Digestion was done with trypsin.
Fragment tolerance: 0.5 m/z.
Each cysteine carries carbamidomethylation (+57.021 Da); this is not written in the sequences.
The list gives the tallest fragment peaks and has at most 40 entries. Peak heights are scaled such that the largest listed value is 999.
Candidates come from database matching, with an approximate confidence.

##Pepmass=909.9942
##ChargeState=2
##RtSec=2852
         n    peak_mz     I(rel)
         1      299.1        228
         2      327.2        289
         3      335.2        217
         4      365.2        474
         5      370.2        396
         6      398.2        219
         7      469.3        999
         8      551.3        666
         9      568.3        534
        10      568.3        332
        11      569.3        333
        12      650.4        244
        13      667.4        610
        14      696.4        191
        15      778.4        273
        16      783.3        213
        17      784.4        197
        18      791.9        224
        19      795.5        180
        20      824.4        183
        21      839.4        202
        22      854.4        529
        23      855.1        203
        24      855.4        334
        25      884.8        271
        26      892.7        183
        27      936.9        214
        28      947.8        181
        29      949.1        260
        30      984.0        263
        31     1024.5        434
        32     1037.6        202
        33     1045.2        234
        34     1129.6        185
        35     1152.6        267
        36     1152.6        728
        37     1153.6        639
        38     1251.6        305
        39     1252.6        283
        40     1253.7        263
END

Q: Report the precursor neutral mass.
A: 1817.974 Da [(m/z − 1.00728) × 2].

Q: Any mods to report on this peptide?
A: Yes. Modification entry: oxidation on M14 and oxidation on M18.

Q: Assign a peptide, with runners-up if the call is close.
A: ALNVAVVGAGLAGM(+15.99)ITAM(+15.99)K, 0.99

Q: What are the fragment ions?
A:
* 469.3 = b5
* 1152.6 = y12
* 551.3 = b6-NH3
* 1153.6 = y12 13C
* 667.4 = b7
* 568.3 = b6
* 854.4 = y8
* 365.2 = y3
* 1024.5 = y10
* 370.2 = a4
* 1251.6 = y13
* 1252.6 = y13 13C
* 778.4 = b9-NH3
* 650.4 = b7-NH3
* 299.1 = b3
* 398.2 = b4
* 783.3 = y7
* 696.4 = a8
* 824.4 = a10
* 795.5 = b9

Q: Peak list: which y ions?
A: y3, y7, y8, y10, y12 and y13.

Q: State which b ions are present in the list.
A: b3, b4, b5, b6, b7 and b9.